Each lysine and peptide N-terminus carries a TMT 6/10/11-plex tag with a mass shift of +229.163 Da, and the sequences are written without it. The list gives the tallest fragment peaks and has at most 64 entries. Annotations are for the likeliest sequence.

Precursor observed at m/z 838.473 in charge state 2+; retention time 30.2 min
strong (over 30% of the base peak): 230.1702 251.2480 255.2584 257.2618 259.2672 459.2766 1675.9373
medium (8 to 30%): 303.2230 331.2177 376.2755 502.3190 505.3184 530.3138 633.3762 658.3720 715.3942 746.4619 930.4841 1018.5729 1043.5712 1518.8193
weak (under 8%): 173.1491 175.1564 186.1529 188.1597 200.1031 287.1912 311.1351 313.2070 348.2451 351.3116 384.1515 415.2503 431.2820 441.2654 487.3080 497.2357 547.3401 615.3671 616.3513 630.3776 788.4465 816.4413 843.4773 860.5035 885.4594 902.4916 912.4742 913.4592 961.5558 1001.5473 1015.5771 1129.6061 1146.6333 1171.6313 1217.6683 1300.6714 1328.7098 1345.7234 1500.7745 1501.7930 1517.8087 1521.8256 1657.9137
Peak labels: 376.2755 [y1 +K], 505.3184 [y2 +E], 633.3762 [y3 +Q], 746.4619 [y4 +L], 860.5035 [y5 +N], 961.5558 [y6 +T], 1018.5729 [y7 +G], 1146.6333 [y8 +Q], 1217.6683 [y9 +A], 1345.7234 [y10 +Q], 331.2177 [b1 +T], 459.2766 [b2 +Q], 530.3138 [b3 +A], 658.3720 [b4 +Q], 715.3942 [b5 +G], 816.4413 [b6 +T], 930.4841 [b7 +N], 1043.5712 [b8 +L], 1171.6313 [b9 +Q], 1300.6714 [b10 +E], 487.3080 [y2-H2O], 615.3671 [y3-H2O], 616.3513 [y3-NH3], 843.4773 [y5-NH3], 1001.5473 [y7-NH3], 1129.6061 [y8-NH3], 1328.7098 [y10-NH3], 441.2654 [b2-H2O], 912.4742 [b7-H2O], 913.4592 [b7-NH3], 303.2230 [a1], 431.2820 [a2], 502.3190 [a3], 630.3776 [a4], 788.4465 [a6], 902.4916 [a7], 1015.5771 [a8], 1675.9373 [precursor], 230.1702 [intact tag]
Putative peptide: TQAQGTNLQEK
Confidence: very high
Mods: only the fixed ones | Elemental formula: C65[13C]8H124N18[15N]2O24 | Backbone bonds with an ion: 10 of 10 | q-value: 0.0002 | Observed mass: 1674.931 Da | Order not shown by the fragments: none

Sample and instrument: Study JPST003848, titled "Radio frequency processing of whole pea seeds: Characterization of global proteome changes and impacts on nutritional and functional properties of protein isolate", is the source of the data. organism=Lathyrus oleraceus subsp. oleraceus. Conditions of this sample: material: seed protein isolate. Proteins were proteolysed with trypsin. Note that the instrument was Q Exactive.